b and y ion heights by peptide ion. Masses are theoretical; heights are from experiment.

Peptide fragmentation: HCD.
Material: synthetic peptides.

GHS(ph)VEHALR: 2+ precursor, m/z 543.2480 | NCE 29
175.119 24 y1
195.088 100 b2
288.203 8 y2
359.240 16 y3
362.086 9 b3
496.299 24 y4
514.737 16 y8(2+)
590.197 8 b5
625.342 32 y5
724.410 89 y6
891.408 32 y7

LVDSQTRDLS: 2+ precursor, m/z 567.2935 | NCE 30
106.050 3 y1
213.160 30 b2
219.134 2 y2
328.187 9 b3
415.219 1 b4
458.230 5 b8(2+)
490.262 5 y4
591.310 12 y5
719.368 8 y6
800.426 1 b7
806.400 24 y7
915.453 9 b8
921.427 100 y8
1020.496 12 y9
1028.537 2 b9

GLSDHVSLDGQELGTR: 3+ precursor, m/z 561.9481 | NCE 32
171.113 16 b2
175.119 16 y1
223.640 4 y4(2+)
258.145 1 b3
276.167 8 y2
333.188 100 y3
348.669 1 b7(2+)
446.272 92 y4
462.725 4 b9(2+)
491.235 5 b10(2+)
510.231 11 b5
555.265 3 b11(2+)
575.315 87 y5
609.299 24 b6
619.786 4 b12(2+)
656.336 3 y12(2+)
696.331 25 b7
703.373 9 y6
757.366 9 y14(2+)
760.395 20 y7
809.415 15 b8
875.422 16 y8
924.442 26 b9
981.464 12 b10
988.506 3 y9
1075.538 10 y10
1109.522 11 b11
1174.606 3 y11
1238.565 7 b12

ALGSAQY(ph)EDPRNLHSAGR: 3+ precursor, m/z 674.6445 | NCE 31
175.119 1 y1
185.128 7 b2
242.150 2 b3
390.210 1 y4
504.278 100 y9(2+)
527.268 1 y5
561.792 1 y10(2+)
626.313 2 y11(2+)
747.828 6 y12(2+)
748.332 3 b13(2+)
811.857 5 y13(2+)
847.376 8 y14(2+)
890.892 5 y15(2+)
919.402 29 y16(2+)
1007.549 5 y9
1015.377 3 b9

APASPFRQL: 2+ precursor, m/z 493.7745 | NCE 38
132.102 2 y1
169.097 78 b2
240.134 12 b3
260.160 2 y2
327.166 5 b4
330.695 14 y5(2+)
374.211 2 y6(2+)
416.262 7 y3
458.256 4 y8(2+)
563.330 15 y4
660.383 100 y5
747.415 80 y6
818.452 93 y7
915.505 9 y8

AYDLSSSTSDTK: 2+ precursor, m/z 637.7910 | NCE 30
147.113 4 y1
235.108 34 b2
248.160 16 y2
350.135 87 b3
363.187 6 y3
450.219 8 y4
463.219 4 b4
550.251 5 b5
551.267 9 y5
602.272 2 y11(2+)
638.299 36 y6
725.331 50 y7
812.363 100 y8
925.447 38 y9
1040.474 81 y10
1203.538 1 y11

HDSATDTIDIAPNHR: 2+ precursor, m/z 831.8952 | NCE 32
175.119 21 y1
253.093 100 b2
312.178 3 y2
340.125 16 b3
411.162 17 b4
426.221 3 y3
512.210 6 b5
523.274 42 y4
594.311 40 y5
627.237 21 b6
705.852 4 y13(2+)
707.395 48 y6
728.285 10 b7
763.366 4 y14(2+)
822.422 37 y7
841.369 7 b8
935.506 17 y8
956.396 26 b9
1036.553 32 y9
1069.480 10 b10
1140.517 12 b11
1151.580 21 y10
1252.628 25 y11
1323.665 12 y12
1410.697 42 y13
1525.724 17 y14

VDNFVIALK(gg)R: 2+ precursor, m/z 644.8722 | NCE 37
175.119 23 y1
215.103 17 b2
329.146 30 b3
417.257 8 y2
476.214 14 b4
530.341 23 y3
601.378 52 y4
714.462 100 y5
813.531 64 y6
960.599 16 y7
1074.642 9 y8
1189.669 6 y9

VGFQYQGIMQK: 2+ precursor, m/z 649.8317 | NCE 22
147.113 23 y1
157.097 5 b2
275.171 16 y2
304.166 28 b3
406.212 56 y3
432.224 33 b4
498.253 18 y8(2+)
571.787 72 y9(2+)
576.317 56 y5
595.287 19 b5
600.298 17 y10(2+)
704.376 42 y6
723.346 22 b6
867.439 100 y7
893.452 21 b8
995.498 37 y8
1024.492 29 b9
1142.566 4 y9
1152.551 14 b10

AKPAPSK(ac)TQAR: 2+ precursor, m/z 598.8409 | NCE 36
175.119 5 y1
200.139 7 b2
246.156 1 y2
297.192 3 b3
366.704 1 y6(2+)
415.230 100 y7(2+)
450.749 13 y8(2+)
475.262 7 y4
499.275 21 y9(2+)
563.322 4 y10(2+)
645.368 7 y5
732.400 17 y6
829.453 84 y7
900.490 18 y8
997.543 66 y9

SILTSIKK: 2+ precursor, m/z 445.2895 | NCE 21
147.113 5 y1
201.123 46 b2
275.208 2 y2
314.207 7 b3
345.231 19 y6(2+)
401.773 5 y7(2+)
415.255 3 b4
475.324 7 y4
576.372 31 y5
615.371 1 b6
689.456 100 y6